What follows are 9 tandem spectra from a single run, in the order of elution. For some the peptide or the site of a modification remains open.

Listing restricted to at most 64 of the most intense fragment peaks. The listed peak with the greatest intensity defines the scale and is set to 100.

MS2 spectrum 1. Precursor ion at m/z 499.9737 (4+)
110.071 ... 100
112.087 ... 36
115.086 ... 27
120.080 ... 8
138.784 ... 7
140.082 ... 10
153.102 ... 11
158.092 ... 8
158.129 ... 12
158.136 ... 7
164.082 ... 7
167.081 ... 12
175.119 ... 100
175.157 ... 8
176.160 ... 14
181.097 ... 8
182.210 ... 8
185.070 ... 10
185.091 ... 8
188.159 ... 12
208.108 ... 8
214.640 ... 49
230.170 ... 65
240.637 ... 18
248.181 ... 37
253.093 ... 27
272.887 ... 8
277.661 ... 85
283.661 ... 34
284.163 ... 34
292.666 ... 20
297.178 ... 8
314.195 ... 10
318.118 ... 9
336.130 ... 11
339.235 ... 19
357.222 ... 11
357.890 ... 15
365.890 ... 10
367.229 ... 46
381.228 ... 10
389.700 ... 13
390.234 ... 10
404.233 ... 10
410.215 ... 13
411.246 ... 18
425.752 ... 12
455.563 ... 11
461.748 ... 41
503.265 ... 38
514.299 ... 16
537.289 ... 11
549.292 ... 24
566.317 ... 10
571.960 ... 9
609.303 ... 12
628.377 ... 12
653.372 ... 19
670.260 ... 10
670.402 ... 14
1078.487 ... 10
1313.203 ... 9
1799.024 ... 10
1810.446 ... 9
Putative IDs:
- [TMT6plex]-HFRHDT[Phospho]PDSS[Phospho]PRR	95%
Modified residues: a TMT 6/10/11-plex tag on the N-terminus, phosphorylation on T6 and phosphorylation on S10; Molecular formula: C75[13C]4H124N27[15N]O29P2; Theoretical neutral mass: 1995.8669 Da; Mass error: -0.6 ppm; Explained intensity: 51%; Precursor neutral mass: 1995.866 Da
Interpreted peaks: y1 = 175.119; y3^2+ = 214.640; b1 = 367.229; b2 = 514.299; b3 = 670.402; b4^2+ = 404.233; b5^2+ = 461.748; y1-NH3 = 158.092; y2-NH3 = 314.195; y3-NH3 = 411.246; y5-H3PO4^2+ = 292.666; b3-NH3 = 653.372; b6-H3PO4^2+ = 503.265; b8-H3PO4^2+ = 609.303; a1 = 339.235; internal HD = 253.093; imm(H) = 110.071; imm(R-NH3) = 112.087; imm(F) = 120.080; whole tag = 230.170

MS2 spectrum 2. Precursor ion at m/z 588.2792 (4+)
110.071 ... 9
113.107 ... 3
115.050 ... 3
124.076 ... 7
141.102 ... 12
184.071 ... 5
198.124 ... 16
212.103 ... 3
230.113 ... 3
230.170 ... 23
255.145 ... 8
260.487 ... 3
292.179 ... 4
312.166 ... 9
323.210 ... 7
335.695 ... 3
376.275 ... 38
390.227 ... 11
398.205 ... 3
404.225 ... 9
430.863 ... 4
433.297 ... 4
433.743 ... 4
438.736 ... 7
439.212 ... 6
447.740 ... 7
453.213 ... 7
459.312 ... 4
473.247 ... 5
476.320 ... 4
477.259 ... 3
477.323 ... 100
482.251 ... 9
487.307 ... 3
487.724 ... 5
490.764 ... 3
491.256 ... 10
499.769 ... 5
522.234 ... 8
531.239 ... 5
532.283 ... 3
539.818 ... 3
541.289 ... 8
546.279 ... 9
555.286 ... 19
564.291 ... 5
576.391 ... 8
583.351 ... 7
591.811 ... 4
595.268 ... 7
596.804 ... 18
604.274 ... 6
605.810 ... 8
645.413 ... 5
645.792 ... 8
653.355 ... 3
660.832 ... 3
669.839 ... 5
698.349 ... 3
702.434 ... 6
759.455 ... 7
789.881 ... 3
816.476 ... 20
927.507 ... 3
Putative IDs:
- [TMT6plex]-GRAS[Phospho]SHSSQTQGGGS[Phospho]VTK[TMT6plex]	95%
Modified residues: a TMT 6/10/11-plex tag on the N-terminus, phosphorylation on S4, phosphorylation on S15 and a TMT 6/10/11-plex tag on K18; Molecular formula: C83[13C]8H156N28[15N]2O38P2; Theoretical neutral mass: 2349.0881 Da; Mass error: -0.2 ppm; Explained intensity: 63%; Precursor neutral mass: 2349.088 Da
Interpreted peaks: y1 = 376.275; y2 = 477.323; y3 = 576.391; b6^2+ = 453.213; b9^2+ = 604.274; y2-H2O = 459.312; y4-H3PO4 = 645.413; y4-H3PO4^2+ = 323.210; y5-H3PO4 = 702.434; y6-H3PO4 = 759.455; y7-H3PO4 = 816.476; b4-H3PO4 = 583.351; b4-H3PO4^2+ = 292.179; b5-H3PO4^2+ = 335.695; b6-H3PO4^2+ = 404.225; b7-H3PO4^2+ = 447.740; b7-H2O^2+ = 487.724; b8-H3PO4^2+ = 491.256; b8-H2O^2+ = 531.239; b9-H3PO4^2+ = 555.286; b9-H2O^2+ = 595.268; b10-H3PO4^2+ = 605.810; b10-H2O^2+ = 645.792; b11-H3PO4^2+ = 669.839; b12-H3PO4^2+ = 698.349; internal GG = 115.050; internal QT-H2O = 212.103; internal QT = 230.113; imm(H) = 110.071; whole tag = 230.170

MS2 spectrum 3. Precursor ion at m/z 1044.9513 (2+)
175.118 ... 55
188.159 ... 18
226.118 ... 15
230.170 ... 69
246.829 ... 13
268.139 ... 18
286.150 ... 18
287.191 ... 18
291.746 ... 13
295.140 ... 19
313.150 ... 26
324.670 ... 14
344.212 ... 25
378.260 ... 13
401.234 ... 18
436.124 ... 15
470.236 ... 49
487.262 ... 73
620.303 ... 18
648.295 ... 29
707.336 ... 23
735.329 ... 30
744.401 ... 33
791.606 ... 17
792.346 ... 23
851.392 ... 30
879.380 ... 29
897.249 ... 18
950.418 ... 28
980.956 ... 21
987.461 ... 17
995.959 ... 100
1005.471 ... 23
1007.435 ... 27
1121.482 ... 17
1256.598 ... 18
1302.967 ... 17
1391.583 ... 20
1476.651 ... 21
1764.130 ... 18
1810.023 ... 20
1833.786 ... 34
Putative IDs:
- [TMT6plex]-GGGSC[Carbamidomethyl]SGSAGGGGS[Phospho]GSLPSQR	85%
- [TMT6plex]-GGGSC[Carbamidomethyl]SGSAGGGGSGS[Phospho]LPSQR	10%
Modified residues: a TMT 6/10/11-plex tag on the N-terminus, carbamidomethylation on C5 and phosphorylation on S14; Molecular formula: C74[13C]4H131N27[15N]O35PS; Theoretical neutral mass: 2087.8895 Da; Mass error: -0.7 ppm; Explained intensity: 68%; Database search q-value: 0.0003; Precursor neutral mass: 2087.888 Da
Interpreted peaks under the best match: y1 = 175.118; y4 = 487.262; y7 = 744.401; b1 = 287.191; b2 = 344.212; b3 = 401.234; b5 = 648.295; b6 = 735.329; b7 = 792.346; b8 = 879.380; b9 = 950.418; b10 = 1007.435; b12 = 1121.482; y2-NH3 = 286.150; y4-NH3 = 470.236; y15-H3PO4 = 1256.598; b16-H3PO4 = 1391.583; a5 = 620.303; a6 = 707.336; precursor-H3PO4^2+ = 995.959; internal PSQ-H2O = 295.140; internal PSQ = 313.150; whole tag = 230.170

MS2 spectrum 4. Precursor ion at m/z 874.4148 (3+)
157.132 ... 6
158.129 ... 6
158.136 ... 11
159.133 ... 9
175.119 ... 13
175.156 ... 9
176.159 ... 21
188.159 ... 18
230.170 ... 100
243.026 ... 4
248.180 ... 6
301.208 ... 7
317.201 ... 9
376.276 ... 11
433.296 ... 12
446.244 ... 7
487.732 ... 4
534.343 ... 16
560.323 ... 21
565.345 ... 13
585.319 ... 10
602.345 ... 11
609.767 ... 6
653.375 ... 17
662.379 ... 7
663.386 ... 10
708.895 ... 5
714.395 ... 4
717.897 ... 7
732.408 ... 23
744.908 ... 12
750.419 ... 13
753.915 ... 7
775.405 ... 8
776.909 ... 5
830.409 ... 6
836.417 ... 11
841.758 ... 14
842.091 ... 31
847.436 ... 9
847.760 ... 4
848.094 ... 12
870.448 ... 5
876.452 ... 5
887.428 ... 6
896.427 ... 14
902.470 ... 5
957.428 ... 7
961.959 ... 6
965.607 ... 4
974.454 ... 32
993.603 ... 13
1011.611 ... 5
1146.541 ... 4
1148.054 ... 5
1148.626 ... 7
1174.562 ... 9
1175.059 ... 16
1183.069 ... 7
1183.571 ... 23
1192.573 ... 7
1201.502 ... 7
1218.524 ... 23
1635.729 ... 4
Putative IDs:
- [TMT6plex]-SERPC[Carbamidomethyl]DEDK[TMT6plex]T[Phospho]DSETGK[TMT6plex]	55%
- [TMT6plex]-SERPC[Carbamidomethyl]DEDK[TMT6plex]TDS[Phospho]ETGK[TMT6plex]	40%
Precursor neutral mass: 2620.223 Da
Interpreted peaks under the best match: y1 = 376.276; y2 = 433.296; y3 = 534.343; y4 = 663.386; y5 = 750.419; b1 = 317.201; b2 = 446.244; b3 = 602.345; b6 = 974.454; b6^2+ = 487.732; b8 = 1218.524; b8^2+ = 609.767; y5-H2O = 732.408; y6-H2O = 847.436; y8-H3PO4^2+ = 653.375; y10-H3PO4^2+ = 775.405; b3-NH3 = 585.319; b6-NH3 = 957.428; b8-NH3 = 1201.502; b11-H3PO4^2+ = 887.428; precursor-H3PO4^3+ = 841.758; whole tag = 230.170; precursor-H3PO4^3+ M+1 = 842.091

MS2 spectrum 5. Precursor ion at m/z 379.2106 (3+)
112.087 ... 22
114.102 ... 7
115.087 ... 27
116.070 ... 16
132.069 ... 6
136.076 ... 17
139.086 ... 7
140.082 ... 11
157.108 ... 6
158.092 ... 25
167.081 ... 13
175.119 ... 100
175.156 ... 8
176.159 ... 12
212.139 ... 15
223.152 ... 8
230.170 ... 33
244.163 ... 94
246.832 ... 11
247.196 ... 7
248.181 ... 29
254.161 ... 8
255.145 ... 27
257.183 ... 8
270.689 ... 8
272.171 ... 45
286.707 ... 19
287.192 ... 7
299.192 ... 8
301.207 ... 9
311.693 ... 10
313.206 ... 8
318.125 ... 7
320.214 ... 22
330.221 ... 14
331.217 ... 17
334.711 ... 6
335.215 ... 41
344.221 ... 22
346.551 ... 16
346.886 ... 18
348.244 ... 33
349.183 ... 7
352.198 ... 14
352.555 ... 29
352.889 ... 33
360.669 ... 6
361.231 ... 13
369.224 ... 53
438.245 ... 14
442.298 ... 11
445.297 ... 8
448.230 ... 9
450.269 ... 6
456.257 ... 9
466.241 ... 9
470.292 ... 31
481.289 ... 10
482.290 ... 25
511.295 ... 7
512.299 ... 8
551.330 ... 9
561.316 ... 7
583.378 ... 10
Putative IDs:
- [TMT6plex]-TRLS[Phospho]PPR	99%
Modified residues: a TMT 6/10/11-plex tag on the N-terminus and phosphorylation on S4; Molecular formula: C43[13C]4H84N14[15N]O15P; Theoretical neutral mass: 1134.6113 Da; Mass error: -1.2 ppm; Explained intensity: 50%; Precursor neutral mass: 1134.610 Da
Interpreted peaks: y1 = 175.119; y2 = 272.171; y3 = 369.224; b1 = 331.217; b2^2+ = 244.163; y1-H2O = 157.108; y1-NH3 = 158.092; y2-H2O = 254.161; y2-NH3 = 255.145; y3-NH3 = 352.198; y4-H3PO4 = 438.245; y5-H3PO4 = 551.330; b2-NH3 = 470.292; b3-NH3 = 583.378; b4-H3PO4^2+ = 335.215; precursor-H3PO4^3+ = 346.551; imm(R-NH3) = 112.087; whole tag = 230.170; precursor-H3PO4^3+ M+1 = 346.886

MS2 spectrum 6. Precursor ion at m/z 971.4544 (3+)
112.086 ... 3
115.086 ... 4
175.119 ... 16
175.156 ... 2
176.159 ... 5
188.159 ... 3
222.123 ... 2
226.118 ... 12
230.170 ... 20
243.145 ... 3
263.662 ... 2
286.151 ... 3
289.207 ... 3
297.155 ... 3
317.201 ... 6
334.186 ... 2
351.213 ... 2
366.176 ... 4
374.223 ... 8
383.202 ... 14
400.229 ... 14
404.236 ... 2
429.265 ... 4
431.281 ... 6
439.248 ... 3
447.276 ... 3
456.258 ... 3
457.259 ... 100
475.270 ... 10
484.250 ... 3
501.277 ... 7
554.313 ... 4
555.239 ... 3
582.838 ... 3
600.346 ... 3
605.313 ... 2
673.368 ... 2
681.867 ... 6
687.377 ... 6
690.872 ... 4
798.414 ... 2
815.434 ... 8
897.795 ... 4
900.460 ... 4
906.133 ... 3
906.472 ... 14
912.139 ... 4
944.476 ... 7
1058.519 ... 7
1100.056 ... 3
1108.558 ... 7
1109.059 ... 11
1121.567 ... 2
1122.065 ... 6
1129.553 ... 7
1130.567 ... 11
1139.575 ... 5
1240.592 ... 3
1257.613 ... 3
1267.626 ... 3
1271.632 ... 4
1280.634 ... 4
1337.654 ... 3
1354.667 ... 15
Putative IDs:
- [TMT6plex]-SGT[Phospho]PPRQGSITS[Phospho]PQANEQSVTPQR	75%
- [TMT6plex]-SGT[Phospho]PPRQGS[Phospho]ITSPQANEQSVTPQR	15%
- [TMT6plex]-SGT[Phospho]PPRQGSIT[Phospho]SPQANEQSVTPQR	10%
Precursor neutral mass: 2911.341 Da
Interpreted peaks under the best match: y1 = 175.119; y3 = 400.229; y4 = 501.277; y5 = 600.346; y6 = 687.377; y7 = 815.434; y8 = 944.476; y9 = 1058.519; y10 = 1129.553; y11 = 1257.613; y12 = 1354.667; b1 = 317.201; b2 = 374.223; b3 = 555.239; y2-NH3 = 286.151; y3-NH3 = 383.202; y4-NH3 = 484.250; y7-NH3 = 798.414; y11-NH3 = 1240.592; y21-H3PO4^2+ = 1130.567; b3-H3PO4 = 457.259; b4-H3PO4 = 554.313; b6-H3PO4^2+ = 404.236; a1 = 289.207; internal PQ = 226.118; internal PQA = 297.155; internal PPR = 351.213; imm(R-NH3) = 112.086; whole tag = 230.170

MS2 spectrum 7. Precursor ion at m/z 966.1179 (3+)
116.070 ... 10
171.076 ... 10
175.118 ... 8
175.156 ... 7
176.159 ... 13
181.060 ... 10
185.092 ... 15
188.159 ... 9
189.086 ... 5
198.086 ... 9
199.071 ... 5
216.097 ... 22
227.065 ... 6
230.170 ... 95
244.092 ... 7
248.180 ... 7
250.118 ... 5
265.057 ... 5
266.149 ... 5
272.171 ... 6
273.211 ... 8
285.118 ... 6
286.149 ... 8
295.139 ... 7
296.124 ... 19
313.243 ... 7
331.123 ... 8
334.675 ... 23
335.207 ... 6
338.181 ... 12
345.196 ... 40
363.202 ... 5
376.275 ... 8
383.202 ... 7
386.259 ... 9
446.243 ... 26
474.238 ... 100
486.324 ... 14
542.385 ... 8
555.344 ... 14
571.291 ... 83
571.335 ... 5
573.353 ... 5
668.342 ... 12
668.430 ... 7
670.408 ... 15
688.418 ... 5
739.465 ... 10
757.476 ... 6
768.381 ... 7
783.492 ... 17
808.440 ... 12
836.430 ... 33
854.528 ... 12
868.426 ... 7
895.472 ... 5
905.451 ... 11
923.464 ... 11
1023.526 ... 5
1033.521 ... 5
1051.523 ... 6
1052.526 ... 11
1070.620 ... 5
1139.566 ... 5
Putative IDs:
- [TMT6plex]-DEPPPASQSTSQDC[Carbamidomethyl]SQALK[TMT6plex]QS[Phospho]P	99%
Modified residues: a TMT 6/10/11-plex tag on the N-terminus, carbamidomethylation on C14, a TMT 6/10/11-plex tag on K19 and phosphorylation on S21; Molecular formula: C111[13C]8H193N30[15N]2O47PS; Theoretical neutral mass: 2895.3363 Da; Mass error: -1.5 ppm; Explained intensity: 69%; Precursor neutral mass: 2895.332 Da
Interpreted peaks: y1 = 116.070; y4 = 768.381; b1 = 345.196; b2 = 474.238; b3 = 571.291; b4 = 668.342; b6 = 836.430; b7 = 923.464; b8 = 1051.523; y2-H3PO4 = 185.092; y2-H2O = 265.057; y4-H3PO4 = 670.408; y5-H3PO4 = 783.492; y6-H3PO4 = 854.528; b7-H2O = 905.451; b8-H2O = 1033.521; a2 = 446.243; a6 = 808.440; a7 = 895.472; a8 = 1023.526; internal ST-H2O = 171.076; internal ST = 189.086; internal SQ-H2O = 198.086; internal SQ = 216.097; internal QD = 244.092; internal PPA = 266.149; internal SQD = 331.123; internal PPPA = 363.202; internal K[TMT6plex]Q = 486.324; internal ALK[TMT6plex] = 542.385; whole tag = 230.170

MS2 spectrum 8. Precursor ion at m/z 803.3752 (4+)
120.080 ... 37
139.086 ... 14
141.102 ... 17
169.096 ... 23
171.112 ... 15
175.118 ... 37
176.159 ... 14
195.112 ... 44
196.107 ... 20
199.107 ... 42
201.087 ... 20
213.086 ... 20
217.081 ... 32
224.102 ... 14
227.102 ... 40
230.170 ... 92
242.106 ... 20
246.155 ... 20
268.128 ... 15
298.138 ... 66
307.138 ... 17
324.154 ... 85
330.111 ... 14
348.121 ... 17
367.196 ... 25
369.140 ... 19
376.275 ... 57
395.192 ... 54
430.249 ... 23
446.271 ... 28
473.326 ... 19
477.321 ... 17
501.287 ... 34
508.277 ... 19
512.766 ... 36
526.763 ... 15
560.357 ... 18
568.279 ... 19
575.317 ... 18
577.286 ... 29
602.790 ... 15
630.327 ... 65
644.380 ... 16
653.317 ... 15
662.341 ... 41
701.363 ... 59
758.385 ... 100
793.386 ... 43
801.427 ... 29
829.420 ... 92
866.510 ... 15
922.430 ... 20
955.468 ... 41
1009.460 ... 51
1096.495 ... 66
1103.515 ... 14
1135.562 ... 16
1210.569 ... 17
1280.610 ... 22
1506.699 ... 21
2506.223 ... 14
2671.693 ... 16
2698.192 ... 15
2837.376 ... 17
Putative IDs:
- [TMT6plex]-AEAEAGAGS[Phospho]PTSTPAPPEALSSEMSELSAR	98%
Modified residues: a TMT 6/10/11-plex tag on the N-terminus and phosphorylation on S9; Molecular formula: C127[13C]4H214N34[15N]O54PS; Theoretical neutral mass: 3209.4638 Da; Mass error: +2.4 ppm; Explained intensity: 60%; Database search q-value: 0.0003; Precursor neutral mass: 3209.472 Da
Interpreted peaks: y1 = 175.118; y2 = 246.155; y4 = 446.271; y5 = 575.317; y6 = 662.341; y7 = 793.386; y8 = 922.430; y9 = 1009.460; y10 = 1096.495; y12 = 1280.610; y14 = 1506.699; b2 = 430.249; b3 = 501.287; b4 = 630.327; b5 = 701.363; b6 = 758.385; b7 = 829.420; b9-H3PO4 = 955.468; a7 = 801.427; internal PEA = 298.138; internal PPE = 324.154; internal SEM-H2O = 330.111; internal SEM = 348.121; internal TPAP = 367.196; internal APPE = 395.192; internal PPEAL = 508.277; whole tag = 230.170

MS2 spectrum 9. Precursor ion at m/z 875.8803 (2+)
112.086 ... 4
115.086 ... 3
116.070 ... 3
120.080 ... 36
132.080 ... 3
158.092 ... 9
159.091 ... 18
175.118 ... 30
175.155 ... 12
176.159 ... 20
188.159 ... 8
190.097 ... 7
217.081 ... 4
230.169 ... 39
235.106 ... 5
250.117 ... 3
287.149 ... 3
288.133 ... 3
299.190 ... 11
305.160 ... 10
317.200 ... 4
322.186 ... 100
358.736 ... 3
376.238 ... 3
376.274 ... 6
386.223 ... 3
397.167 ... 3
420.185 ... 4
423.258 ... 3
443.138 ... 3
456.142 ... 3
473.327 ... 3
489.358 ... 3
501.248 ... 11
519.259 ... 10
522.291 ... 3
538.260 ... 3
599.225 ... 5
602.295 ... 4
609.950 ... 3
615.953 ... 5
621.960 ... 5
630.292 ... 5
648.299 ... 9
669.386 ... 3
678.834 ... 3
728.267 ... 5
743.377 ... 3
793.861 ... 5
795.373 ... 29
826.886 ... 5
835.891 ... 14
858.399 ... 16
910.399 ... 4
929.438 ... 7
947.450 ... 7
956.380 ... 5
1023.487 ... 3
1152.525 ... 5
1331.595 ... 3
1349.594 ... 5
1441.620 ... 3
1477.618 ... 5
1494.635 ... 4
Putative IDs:
- [TMT6plex]-S[Phospho]SDELDAWTDFR	70%
- [TMT6plex]-SS[Phospho]DELDAWTDFR	30%
Precursor neutral mass: 1749.746 Da
Interpreted peaks under the best match: y1 = 175.118; y2 = 322.186; y4 = 538.260; y6 = 795.373; y7 = 910.399; y8 = 1023.487; y9 = 1152.525; b1 = 397.167; b3 = 599.225; b4 = 728.267; b6 = 956.380; y1-NH3 = 158.092; y2-NH3 = 305.160; y3-NH3 = 420.185; b2-H3PO4 = 386.223; b3-H3PO4 = 501.248; b4-H3PO4 = 630.292; b5-H3PO4 = 743.377; b6-H3PO4 = 858.399; b7-H3PO4 = 929.438; b10-H3PO4 = 1331.595; precursor-H3PO4^2+ = 826.886; internal TD = 217.081; internal WT = 288.133; imm(R-NH3) = 112.086; imm(F) = 120.080; imm(W) = 159.091; whole tag = 230.169

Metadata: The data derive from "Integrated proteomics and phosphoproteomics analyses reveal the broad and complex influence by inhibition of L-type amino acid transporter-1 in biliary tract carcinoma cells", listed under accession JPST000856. The biological source of the sample is Homo sapiens. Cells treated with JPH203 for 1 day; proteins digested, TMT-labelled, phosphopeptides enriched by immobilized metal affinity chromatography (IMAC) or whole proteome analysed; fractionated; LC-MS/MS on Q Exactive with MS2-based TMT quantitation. The sample: strain: KKU-213; material: biliary tract cancer cells; extract: IMAC phosphopeptide enrichment. The digesting enzyme was trypsin. Instrument for these spectra: Q Exactive.